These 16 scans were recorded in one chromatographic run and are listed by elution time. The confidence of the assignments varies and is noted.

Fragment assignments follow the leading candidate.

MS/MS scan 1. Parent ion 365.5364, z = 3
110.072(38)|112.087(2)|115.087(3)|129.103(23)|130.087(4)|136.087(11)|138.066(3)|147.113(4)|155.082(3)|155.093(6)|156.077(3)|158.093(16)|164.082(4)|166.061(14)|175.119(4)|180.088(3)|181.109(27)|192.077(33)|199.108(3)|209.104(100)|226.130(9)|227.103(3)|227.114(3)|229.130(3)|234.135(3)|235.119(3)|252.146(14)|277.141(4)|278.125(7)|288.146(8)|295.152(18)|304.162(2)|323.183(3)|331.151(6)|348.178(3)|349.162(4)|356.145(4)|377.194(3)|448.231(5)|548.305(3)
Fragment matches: 147.113 y1 +K | 548.305 y5 | 209.104 b2 +HA | 377.194 b4 +PA | 448.231 b5 +A | 129.103 y1-H2O | 130.087 y1-NH3 | 288.146 b3-H2O | 181.109 a2 | 110.072 immonium H
Likeliest peptide: HAPAAVASKDK, 98%
Precursor mass error: -0.6 ppm | Backbone bonds with an ion: 5 of 10

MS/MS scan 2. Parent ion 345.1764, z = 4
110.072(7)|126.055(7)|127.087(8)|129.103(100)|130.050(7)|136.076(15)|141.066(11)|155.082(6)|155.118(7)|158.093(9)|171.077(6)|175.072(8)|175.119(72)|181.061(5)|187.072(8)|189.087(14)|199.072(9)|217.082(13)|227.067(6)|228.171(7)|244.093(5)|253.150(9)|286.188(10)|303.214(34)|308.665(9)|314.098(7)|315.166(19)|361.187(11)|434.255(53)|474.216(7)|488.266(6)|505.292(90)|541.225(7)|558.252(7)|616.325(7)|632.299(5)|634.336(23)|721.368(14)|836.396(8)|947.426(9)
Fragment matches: 175.119 y1 +R | 303.214 y2 +K | 434.255 y3 +M | 505.292 y4 +A | 253.150 y4²⁺ | 634.336 y5 +E | 721.368 y6 +S | 361.187 y6²⁺ | 836.396 y7 +D | 228.171 b2 +VK | 158.093 y1-NH3 | 286.188 y2-NH3 | 488.266 y4-NH3 | 616.325 y5-H2O | 308.665 y5-H2O²⁺ | 947.426 y8-NH3 | 474.216 y8-NH3²⁺ | 187.072 internal AD | 189.087 internal SE-CO | 199.072 internal SE-H2O | 217.082 internal SE | 244.093 internal DQ | 315.166 internal KAD
Likeliest peptide: VKADQDSEAMKR, 98%
Precursor mass error: +3.4 ppm | Backbone bonds with an ion: 8 of 11

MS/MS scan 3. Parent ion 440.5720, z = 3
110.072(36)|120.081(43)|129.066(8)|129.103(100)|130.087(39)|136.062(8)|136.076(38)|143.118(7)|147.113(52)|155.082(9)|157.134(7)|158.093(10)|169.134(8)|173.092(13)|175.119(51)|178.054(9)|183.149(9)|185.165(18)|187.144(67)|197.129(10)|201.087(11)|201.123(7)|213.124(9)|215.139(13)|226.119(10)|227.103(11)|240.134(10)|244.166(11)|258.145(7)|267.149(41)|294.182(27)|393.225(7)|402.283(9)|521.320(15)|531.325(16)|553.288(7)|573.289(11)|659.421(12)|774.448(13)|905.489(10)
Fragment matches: 175.119 y1 +R | 402.283 y3 +VK | 531.325 y4 +E | 659.421 y5 +K | 774.448 y6 +D | 905.489 y7 +M | 553.288 y9²⁺ +AE | 215.139 b2 +TL | 158.093 y1-NH3 | 197.129 b2-H2O | 187.144 a2
Likeliest peptide: TLAEMDKEVKR, 99%
Precursor mass error: +2.0 ppm | Backbone bonds with an ion: 7 of 10

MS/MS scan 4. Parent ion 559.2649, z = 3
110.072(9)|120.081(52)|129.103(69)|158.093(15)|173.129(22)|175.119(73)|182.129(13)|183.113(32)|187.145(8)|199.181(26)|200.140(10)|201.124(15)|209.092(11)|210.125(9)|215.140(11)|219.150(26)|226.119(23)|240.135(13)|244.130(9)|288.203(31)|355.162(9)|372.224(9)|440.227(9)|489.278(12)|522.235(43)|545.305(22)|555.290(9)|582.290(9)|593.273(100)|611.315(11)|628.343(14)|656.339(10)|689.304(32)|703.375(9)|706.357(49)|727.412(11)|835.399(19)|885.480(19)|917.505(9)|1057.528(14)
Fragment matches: 175.119 y1 +R | 158.093 y1-NH3 | 183.113 a2
Likeliest peptide: (pyro)-QVKEDNQEIASM(ox)ER, 40%; AKGKDQTSSHTSADDK, 20%; something unlisted, 40%
More than one peptide fits the precursor and some of the fragments.

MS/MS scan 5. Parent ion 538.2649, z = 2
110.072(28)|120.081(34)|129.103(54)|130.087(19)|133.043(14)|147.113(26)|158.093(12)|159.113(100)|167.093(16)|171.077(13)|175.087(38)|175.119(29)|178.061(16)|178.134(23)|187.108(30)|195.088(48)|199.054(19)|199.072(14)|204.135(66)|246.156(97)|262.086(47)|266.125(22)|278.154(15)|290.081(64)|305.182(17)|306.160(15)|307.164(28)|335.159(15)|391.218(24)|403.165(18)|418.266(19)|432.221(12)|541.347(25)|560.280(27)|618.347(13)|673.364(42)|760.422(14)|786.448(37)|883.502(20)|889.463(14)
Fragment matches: 175.119 y1 +R | 246.156 y2 +A | 432.221 y4 +AD | 560.280 y5 +Q | 673.364 y6 +L | 786.448 y7 +I | 290.081 b2 +C(cam)E | 403.165 b3 +I | 158.093 y1-NH3 | 133.043 a1 | 262.086 a2
Likeliest peptide: C(cam)EILQADAR, 99%
Precursor mass error: +2.3 ppm | Backbone bonds with an ion: 6 of 8
Probably co-isolated: SVEAAAELSAK, 2+, precursor 538.29. Ions: 147.113 y1 | 187.108 b2 | 305.182 y3 | 418.266 y4 | 618.347 y6 | 760.422 y8 | 889.463 y9

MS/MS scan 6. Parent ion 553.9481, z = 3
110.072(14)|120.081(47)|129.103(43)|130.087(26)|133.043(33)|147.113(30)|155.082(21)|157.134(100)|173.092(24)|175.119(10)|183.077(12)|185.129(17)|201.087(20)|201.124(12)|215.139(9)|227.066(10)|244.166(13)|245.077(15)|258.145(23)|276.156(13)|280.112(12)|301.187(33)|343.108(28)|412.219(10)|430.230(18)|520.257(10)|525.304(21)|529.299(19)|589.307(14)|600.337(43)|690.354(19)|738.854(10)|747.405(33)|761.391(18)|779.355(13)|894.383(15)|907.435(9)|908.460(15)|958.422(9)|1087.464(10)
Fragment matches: 147.113 y1 +K | 276.156 y2 +E | 185.129 b2 +AI | 129.103 y1-H2O | 130.087 y1-NH3 | 258.145 y2-H2O | 157.134 a2
Likeliest peptide: AIEDLNQSRDELEK, 60%; something unlisted, 40%
Probably co-isolated: EAC(cam)FAVEGPK, 2+, precursor 554.26. Ions: 201.087 b2 | 244.166 y2 | 301.187 y3 | 430.230 y4 | 529.299 y5 | 600.337 y6 | 747.405 y7 | 907.435 y8

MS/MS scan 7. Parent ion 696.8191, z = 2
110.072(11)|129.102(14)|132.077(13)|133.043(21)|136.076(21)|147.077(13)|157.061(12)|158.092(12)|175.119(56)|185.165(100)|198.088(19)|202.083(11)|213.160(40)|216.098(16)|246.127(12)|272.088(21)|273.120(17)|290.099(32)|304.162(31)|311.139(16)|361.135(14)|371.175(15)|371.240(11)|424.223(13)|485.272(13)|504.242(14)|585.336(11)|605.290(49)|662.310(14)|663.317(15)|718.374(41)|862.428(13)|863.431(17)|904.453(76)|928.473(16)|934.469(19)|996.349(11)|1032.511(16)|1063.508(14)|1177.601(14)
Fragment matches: 175.119 y1 +R | 304.162 y2 +E | 504.242 y4 +AE | 605.290 y5 +T | 718.374 y6 +L | 904.453 y7 +W | 1032.511 y8 +Q | 290.099 b3 +SSD | 361.135 b4 +A | 158.092 y1-NH3 | 157.061 b2-H2O | 272.088 b3-H2O | 147.077 a2
Likeliest peptide: SSDAQWLTAEER, 90%
Precursor mass error: -5.8 ppm | Backbone bonds with an ion: 8 of 11

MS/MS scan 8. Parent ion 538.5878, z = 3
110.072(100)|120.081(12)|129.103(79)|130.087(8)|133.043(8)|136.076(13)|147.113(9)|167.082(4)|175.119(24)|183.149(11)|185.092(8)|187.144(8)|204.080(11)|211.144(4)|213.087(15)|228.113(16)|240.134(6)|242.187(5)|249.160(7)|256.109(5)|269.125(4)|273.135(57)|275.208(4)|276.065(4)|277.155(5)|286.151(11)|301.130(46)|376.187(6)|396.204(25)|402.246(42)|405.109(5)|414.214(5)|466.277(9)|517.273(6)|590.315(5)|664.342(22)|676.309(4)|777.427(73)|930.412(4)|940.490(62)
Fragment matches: 175.119 y1 +R | 930.412 y7 | 286.151 y2-H2O | 133.043 a1 | 204.080 a2 | 301.130 a3 | 110.072 immonium H
Likeliest peptide: C(cam)APLLEMEQTHER, 60%; something unlisted, 40%
Probably co-isolated: HYLFDVQR, 2+, precursor 539.28. Ions: 402.246 y3 | 414.214 b3 | 517.273 y4 | 664.342 y5 | 676.309 b5 | 777.427 y6 | 940.490 y7

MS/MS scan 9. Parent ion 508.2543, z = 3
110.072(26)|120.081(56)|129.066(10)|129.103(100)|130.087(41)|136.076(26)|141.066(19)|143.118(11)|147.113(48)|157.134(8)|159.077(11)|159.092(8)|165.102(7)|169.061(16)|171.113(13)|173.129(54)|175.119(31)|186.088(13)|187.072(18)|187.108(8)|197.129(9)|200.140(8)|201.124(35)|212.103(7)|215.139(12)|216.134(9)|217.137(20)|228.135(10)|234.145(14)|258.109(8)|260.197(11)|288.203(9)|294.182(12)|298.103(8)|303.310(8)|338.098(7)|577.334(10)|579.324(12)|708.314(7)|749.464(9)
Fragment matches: 147.113 y1 +K | 294.182 y2 +F | 197.129 y3²⁺ +V | 187.072 b2 +EG | 129.103 y1-H2O | 130.087 y1-NH3 | 169.061 b2-H2O | 298.103 b3-H2O | 159.077 a2 | 120.081 immonium F
Likeliest peptide: EGEQDAGSLKDVFK, 90%
Precursor mass error: +6.5 ppm | Backbone bonds with an ion: 4 of 13

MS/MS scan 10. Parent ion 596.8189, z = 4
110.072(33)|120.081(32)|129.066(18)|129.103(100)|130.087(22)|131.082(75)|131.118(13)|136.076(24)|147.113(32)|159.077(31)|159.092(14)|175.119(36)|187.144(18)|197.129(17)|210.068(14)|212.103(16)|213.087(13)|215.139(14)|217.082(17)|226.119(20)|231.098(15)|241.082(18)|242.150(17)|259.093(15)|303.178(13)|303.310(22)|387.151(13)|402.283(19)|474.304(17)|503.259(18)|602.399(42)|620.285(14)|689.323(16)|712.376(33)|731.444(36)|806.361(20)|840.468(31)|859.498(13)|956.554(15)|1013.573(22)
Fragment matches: 147.113 y1 +K | 402.283 y3 +VR | 602.399 y5 +SL | 731.444 y6 +E | 859.498 y7 +Q | 956.554 y8 +P | 1013.573 y9 +G | 159.077 b2 +SA | 129.103 y1-H2O | 130.087 y1-NH3 | 131.082 a2 | 387.151 internal QEE
Likeliest peptide: SAQEEIQTLKDQGPQESLVRK, 90%
Precursor mass error: +5.1 ppm | Backbone bonds with an ion: 8 of 20

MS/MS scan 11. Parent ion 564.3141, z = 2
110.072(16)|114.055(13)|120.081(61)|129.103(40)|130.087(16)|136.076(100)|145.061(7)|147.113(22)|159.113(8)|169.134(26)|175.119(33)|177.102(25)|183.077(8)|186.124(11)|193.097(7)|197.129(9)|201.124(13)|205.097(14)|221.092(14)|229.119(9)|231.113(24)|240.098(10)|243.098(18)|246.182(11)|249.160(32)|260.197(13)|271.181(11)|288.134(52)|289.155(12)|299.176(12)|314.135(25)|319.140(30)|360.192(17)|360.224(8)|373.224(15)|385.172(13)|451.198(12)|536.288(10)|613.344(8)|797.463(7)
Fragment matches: 175.119 y1 +R | 114.055 b1 +(ac)-A | 243.098 b2 +E | 314.135 b3 +A | 385.172 b4 +A | 613.344 y5-NH3 | 797.463 y7-NH3
Likeliest peptide: (ac)-AEAALEAVRR, 90%
Precursor mass error: +3.7 ppm | Backbone bonds with an ion: 5 of 9

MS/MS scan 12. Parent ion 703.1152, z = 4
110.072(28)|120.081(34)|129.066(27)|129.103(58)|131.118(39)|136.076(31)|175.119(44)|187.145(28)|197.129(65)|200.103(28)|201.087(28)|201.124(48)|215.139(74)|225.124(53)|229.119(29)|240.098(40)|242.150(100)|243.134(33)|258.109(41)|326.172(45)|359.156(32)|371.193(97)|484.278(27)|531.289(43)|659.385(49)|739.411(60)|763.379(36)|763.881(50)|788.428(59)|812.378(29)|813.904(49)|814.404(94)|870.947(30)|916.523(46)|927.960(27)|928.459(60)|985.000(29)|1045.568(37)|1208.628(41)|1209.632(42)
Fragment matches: 175.119 y1 +R | 531.289 y4 +LNE | 659.385 y5 +K | 788.428 y6 +E | 916.523 y7 +K | 1045.568 y8 +E | 1208.628 y9 +Y | 763.379 y12²⁺ +TSE | 813.904 y13²⁺ +T | 927.960 y15²⁺ +DI | 242.150 b2 +IQ | 371.193 b3 +E | 484.278 b4 +I | 225.124 b2-NH3 | 187.145 internal IT-CO | 197.129 internal IT-H2O | 201.124 internal LD-CO | 215.139 internal IT | 229.119 internal LD | 240.098 internal QE-H2O | 243.134 internal EI | 258.109 internal QE | 359.156 internal TEQ | 136.076 immonium Y | 763.881 y12²⁺ M+1 | 814.404 y13²⁺ M+1 | 928.459 y15²⁺ M+1 | 1209.632 y9 M+1
Likeliest peptide: IQEITEQLDITTSEYEKEKLNER, 90%
Precursor mass error: +10.2 ppm | Backbone bonds with an ion: 13 of 22

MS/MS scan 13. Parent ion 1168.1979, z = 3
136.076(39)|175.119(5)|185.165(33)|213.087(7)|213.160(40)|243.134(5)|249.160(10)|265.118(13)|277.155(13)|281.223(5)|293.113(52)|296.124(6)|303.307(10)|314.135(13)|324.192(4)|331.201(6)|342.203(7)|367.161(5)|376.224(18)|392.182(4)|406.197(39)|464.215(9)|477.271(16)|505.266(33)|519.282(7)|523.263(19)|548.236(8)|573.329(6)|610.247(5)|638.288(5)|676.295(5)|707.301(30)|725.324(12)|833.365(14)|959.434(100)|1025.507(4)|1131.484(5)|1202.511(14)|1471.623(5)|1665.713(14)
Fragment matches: 175.119 y1 +R | 523.263 y4 +FNS | 638.288 y5 +D | 725.324 y6 +S | 959.434 y8 +PH | 1131.484 y10 +GD | 1202.511 y11 +A | 1471.623 y14 +GPD | 1665.713 y16 +PP | 833.365 y16²⁺ | 213.160 b2 +VL | 376.224 b3 +Y | 505.266 b4 +E | 185.165 a2 | 477.271 a4 | 213.087 internal PD | 243.134 internal EI | 249.160 internal LY-CO | 265.118 internal TY | 277.155 internal LY | 293.113 internal YE | 296.124 internal PDT-H2O | 314.135 internal PDT | 367.161 internal PGPD | 406.197 internal LYE | 464.215 internal TYAQ | 519.282 internal LYEI | 548.236 internal PDTYA | 676.295 internal PDTYAQ | 136.076 immonium Y
Likeliest peptide: VLYEIPDTYAQTEGGAEPPGPDAGDPHSDFNSR, 90%
Precursor mass error: +3.5 ppm | Backbone bonds with an ion: 12 of 32

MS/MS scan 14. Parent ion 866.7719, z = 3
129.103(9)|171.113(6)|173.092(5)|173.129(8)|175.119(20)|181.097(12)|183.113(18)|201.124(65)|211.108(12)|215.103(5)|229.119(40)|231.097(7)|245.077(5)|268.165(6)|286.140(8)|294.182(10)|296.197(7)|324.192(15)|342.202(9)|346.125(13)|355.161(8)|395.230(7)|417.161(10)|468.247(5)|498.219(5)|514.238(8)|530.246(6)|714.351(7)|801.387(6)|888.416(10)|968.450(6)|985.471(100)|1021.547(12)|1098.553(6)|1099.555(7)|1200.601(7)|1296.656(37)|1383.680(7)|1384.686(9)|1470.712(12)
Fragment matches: 175.119 y1 +R | 514.238 y4 +SHD | 714.351 y6 +SL | 801.387 y7 +S | 888.416 y8 +S | 985.471 y9 +P | 1098.553 y10 +L | 1296.656 y12 +PT | 1383.680 y13 +S | 1470.712 y14 +S | 229.119 b2 +EV | 342.202 b3 +I | 968.450 y9-NH3 | 211.108 b2-H2O | 324.192 b3-H2O | 395.230 b4-H2O | 201.124 a2 | 171.113 internal VA | 173.092 internal AT | 215.103 internal DV | 231.097 internal TE | 245.077 internal ED | 286.140 internal DVA | 346.125 internal TED | 417.161 internal ATED | 1099.555 y10 M+1 | 1384.686 y13 M+1
Likeliest peptide: EVIATEDVASLSSPTLPSSSLSHDR, 99%
Precursor mass error: +4.5 ppm | Backbone bonds with an ion: 12 of 24

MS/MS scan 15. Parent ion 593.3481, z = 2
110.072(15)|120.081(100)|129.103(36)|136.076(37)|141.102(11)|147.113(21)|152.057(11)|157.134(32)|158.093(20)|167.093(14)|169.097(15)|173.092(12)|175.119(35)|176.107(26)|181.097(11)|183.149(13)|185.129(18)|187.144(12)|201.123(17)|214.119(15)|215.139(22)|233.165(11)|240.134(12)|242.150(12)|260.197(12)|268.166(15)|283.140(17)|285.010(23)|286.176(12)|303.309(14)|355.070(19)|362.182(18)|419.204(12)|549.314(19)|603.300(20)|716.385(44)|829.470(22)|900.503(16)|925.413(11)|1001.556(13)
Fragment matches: 175.119 y1 +R | 603.300 y4 +QNW | 716.385 y5 +L | 829.470 y6 +I | 900.503 y7 +A | 1001.556 y8 +T | 185.129 b2 +LA | 286.176 b3 +T | 158.093 y1-NH3 | 268.166 b3-H2O | 157.134 a2
Likeliest peptide: LATAILQNWR, 90%
Precursor mass error: +12.7 ppm | Backbone bonds with an ion: 6 of 9

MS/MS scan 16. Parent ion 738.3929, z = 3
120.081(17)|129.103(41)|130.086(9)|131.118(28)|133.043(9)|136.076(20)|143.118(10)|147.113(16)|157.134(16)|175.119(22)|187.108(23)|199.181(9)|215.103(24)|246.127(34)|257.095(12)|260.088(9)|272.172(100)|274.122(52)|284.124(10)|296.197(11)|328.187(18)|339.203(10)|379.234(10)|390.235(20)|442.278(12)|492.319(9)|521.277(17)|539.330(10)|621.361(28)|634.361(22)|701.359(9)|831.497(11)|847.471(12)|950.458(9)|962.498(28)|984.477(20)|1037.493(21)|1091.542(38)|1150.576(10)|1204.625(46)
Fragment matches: 175.119 y1 +R | 272.172 y2 +P | 701.359 y6 | 984.477 y9 +PAD
Likeliest peptide: AAPPALLEPLQQPADVSQDPR, 60%; something unlisted, 40%
Probably co-isolated: IC(cam)LEDNVLMSGVK, 2+, precursor 739.38. Ions: 147.113 y1 | 274.122 b2 | 390.235 y4 | 521.277 y5 | 634.361 y6 | 847.471 y8 | 962.498 y9 | 1091.542 y10 | 1204.625 y11

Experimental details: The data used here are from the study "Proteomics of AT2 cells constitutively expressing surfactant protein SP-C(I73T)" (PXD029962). The sample was prepared from Mus musculus. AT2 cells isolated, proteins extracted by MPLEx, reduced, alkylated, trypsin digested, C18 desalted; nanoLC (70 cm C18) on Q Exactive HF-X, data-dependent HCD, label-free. Proteins were cut into peptides with trypsin. Peptides were fragmented with HCD.